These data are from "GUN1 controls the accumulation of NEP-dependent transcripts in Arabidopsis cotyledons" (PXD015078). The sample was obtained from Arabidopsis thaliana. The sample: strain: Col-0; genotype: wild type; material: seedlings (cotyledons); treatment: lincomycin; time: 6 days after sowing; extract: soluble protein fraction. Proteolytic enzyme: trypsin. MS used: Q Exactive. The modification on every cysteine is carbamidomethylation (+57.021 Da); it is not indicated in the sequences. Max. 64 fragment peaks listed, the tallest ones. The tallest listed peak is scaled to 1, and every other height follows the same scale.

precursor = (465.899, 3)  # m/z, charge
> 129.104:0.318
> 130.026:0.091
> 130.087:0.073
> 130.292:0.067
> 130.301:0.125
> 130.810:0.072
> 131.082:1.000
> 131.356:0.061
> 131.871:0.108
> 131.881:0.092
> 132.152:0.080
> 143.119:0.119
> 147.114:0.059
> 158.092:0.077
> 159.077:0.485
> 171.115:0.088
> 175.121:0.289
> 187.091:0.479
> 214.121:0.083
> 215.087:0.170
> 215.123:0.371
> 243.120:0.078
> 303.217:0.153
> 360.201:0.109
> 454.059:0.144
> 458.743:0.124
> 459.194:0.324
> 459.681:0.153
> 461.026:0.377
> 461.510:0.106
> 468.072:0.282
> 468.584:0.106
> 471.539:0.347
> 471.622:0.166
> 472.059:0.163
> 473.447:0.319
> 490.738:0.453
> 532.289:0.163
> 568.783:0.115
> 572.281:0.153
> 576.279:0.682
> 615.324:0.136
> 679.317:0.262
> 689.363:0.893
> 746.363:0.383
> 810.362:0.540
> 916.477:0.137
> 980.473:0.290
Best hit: SATGVGIMM(ox)NDRK - 95%; or SATGVGIM(ox)MNDRK - 5%
The peaks do not settle the modification site.
Mods: oxidation on M9 | Explained intensity: 39% | Bonds covered: 8 of 12 | Order not shown by the fragments: S1-A2, G4-V5, G6-I7, N10-D11
Fragment annotation (top candidate): 131.08 = a2+, 810.36 = y6+, 159.08 = b2+, 490.74 = y8++, 746.36 = y6-CH4SO+, 129.10 = y1-H2O+, 980.47 = y8+, 679.32 = y5+, 532.29 = y4+, 303.22 = y2+, 615.32 = y5-CH4SO+, 568.78 = y10++, 214.12 = int(GVG), 130.09 = y1-NH3+, 147.11 = y1+